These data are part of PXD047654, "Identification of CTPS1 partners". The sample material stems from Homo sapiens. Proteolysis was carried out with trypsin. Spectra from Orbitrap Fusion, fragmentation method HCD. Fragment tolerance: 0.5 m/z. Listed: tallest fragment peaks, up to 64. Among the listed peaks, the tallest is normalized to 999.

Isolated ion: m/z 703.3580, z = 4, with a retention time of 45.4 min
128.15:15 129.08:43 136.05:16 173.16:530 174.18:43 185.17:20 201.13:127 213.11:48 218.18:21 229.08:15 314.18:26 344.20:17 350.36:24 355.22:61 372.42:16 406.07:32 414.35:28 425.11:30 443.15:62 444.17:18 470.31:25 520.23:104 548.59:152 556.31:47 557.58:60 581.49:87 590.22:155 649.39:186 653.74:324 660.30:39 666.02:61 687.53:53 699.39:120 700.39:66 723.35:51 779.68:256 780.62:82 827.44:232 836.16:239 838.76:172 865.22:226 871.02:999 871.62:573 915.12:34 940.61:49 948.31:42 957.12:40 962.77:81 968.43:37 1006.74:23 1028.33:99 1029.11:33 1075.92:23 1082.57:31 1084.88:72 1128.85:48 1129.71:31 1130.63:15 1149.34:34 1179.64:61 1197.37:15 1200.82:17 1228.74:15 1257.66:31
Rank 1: SLPDTELMKDTARGQNLLQTQDHAK, 99%
Modified residues: none; Chemical formula: C117H196N36O42S; Calculated monoisotopic mass: 2809.4029 Da; Precursor error: +0.0 ppm; Share of listed intensity explained: 46%; Observed mass: 2809.403 Da; Order not fixed by the main ion series: S1-L2, D4-T5, K9-Q15, N16-L17, T20-Q21, A24-K25
Peak annotations: 871.02 (y23+++), 173.16 (a2+), 827.44 (y7+), 838.76 (y22+++), 548.59 (b15+++), 201.13 (b2+), 699.39 (y6+), 1028.33 (y18++), 962.77 (y17++), 1084.88 (y19++), 700.39 (y6+ M+1), 355.22 (y3+), 940.61 (y8+), 129.08 (y1-H2O+), 1149.34 (y20++), 414.35 (y7++), 470.31 (y4+), 350.36 (y6++), 218.18 (y2+)